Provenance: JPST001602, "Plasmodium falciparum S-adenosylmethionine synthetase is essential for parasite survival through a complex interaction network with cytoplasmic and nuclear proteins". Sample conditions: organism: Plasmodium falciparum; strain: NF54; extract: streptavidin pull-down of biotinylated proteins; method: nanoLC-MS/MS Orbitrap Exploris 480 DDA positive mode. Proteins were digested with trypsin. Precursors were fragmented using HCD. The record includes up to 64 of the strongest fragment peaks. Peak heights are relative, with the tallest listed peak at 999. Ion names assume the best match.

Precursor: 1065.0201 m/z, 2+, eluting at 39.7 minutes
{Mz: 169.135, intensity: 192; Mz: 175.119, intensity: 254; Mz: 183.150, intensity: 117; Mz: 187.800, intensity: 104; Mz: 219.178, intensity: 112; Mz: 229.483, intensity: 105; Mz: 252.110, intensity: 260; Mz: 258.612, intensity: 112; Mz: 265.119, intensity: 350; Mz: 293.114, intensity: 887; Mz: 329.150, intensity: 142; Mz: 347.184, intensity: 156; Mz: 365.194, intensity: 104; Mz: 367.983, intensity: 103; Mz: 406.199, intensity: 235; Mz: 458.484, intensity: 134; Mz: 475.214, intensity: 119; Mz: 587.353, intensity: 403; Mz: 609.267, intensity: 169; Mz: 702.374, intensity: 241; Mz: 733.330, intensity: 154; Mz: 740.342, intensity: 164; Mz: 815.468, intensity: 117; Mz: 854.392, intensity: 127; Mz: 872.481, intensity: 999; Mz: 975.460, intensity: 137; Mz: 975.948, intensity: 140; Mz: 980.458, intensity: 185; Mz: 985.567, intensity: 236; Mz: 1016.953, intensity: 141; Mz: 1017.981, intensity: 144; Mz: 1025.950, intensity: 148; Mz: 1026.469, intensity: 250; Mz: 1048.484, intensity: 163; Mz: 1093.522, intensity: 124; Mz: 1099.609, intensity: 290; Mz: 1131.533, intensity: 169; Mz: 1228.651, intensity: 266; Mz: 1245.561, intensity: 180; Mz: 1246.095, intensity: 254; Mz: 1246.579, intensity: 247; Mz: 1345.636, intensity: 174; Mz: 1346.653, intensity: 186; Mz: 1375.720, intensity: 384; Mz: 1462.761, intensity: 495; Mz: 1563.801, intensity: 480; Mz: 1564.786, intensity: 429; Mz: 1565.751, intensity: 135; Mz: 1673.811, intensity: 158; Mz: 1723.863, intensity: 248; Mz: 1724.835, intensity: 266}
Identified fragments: y1 (175.119), y5 (587.353), y6 (702.374), y7 (815.468), y8 (872.481), y9 (985.567), y10 (1099.609), y11 (1228.651), y12 (1375.720), y13 (1462.761), y14 (1563.801), y15 (1723.863), b2 (293.114), b3 (406.199), a2 (265.119)
Candidate peptides: {"YEIC(+57.02)TSFENIGIDEGLLR": "99%"}
Formula: C93H145N23O32S; Matched intensity: 49%